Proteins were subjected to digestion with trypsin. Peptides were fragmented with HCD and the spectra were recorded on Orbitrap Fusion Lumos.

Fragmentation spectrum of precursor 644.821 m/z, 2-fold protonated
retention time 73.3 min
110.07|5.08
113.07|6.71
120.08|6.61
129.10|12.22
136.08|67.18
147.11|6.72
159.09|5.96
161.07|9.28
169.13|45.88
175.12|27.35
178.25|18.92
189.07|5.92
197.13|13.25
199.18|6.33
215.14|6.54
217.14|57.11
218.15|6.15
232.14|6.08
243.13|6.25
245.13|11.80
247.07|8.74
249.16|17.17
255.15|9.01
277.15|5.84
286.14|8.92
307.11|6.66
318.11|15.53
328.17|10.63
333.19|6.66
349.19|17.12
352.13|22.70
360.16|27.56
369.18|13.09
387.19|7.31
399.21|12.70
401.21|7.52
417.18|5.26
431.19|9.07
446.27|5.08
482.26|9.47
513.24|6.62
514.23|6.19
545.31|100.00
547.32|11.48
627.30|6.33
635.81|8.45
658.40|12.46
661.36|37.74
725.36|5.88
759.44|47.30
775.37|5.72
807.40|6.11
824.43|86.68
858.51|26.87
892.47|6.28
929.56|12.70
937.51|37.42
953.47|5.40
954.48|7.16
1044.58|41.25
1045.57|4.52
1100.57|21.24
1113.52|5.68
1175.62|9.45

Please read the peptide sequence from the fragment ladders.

In neutral form, the 2+ precursor at m/z 644.821 has a mass of 1287.627 Da.

y series, read from the C-terminus, beginning at water plus a proton (19.018):
y1 175.12: +156.10 = R
y2 232.14: +57.02 = G
y3 333.19: +101.05 = T
y4 446.27: +113.08 = L/I
y5 547.32: +101.05 = T
y6 661.36: +114.04 = N
y7 824.43: +163.07 = Y
y8 937.51: +113.08 = L/I
y9 1100.57: +163.06 = Y
Interval from the last y ion to the full peptide (MH+): 188.06 = a gap, perhaps G + M, or S + T

b ladder from the N-terminus, baseline proton = 1.007:
b2 189.07: +188.06 = a gap, perhaps G + M, or S + T
b3 352.13: +163.06 = Y

Sequence with mass gaps: [188.06]YLYNTLTGR. L = Leu or Ile.

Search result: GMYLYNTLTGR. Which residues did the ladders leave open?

188.06 = GM (calculated 188.062)
Its calculated mass is 1287.628 Da, and the precursor gives 1287.627.

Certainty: 0.99
Annotation: 175.12: y1 +R | 232.14: y2 +G | 333.19: y3 +T | 446.27: y4 +L | 547.32: y5 +T | 661.36: y6 +N | 824.43: y7 +Y | 937.51: y8 +L | 1100.57: y9 +Y | 189.07: b2 +GM | 352.13: b3 +Y | 807.40: y7-17 | 161.07: a2 | 136.08: Imm-Y
Further peaks fit a co-eluting peptide: IMDAVTIPVMAK, 2+, precursor 644.85. Ions: 147.11: y1 | 218.15: y2 | 245.13: b2 | 349.19: y3 | 360.16: b3 | 431.19: b4 | 545.31: y5 | 658.40: y6 | 759.44: y7 | 858.51: y8 | 929.56: y9 | 1044.58: y10 | 1175.62: y11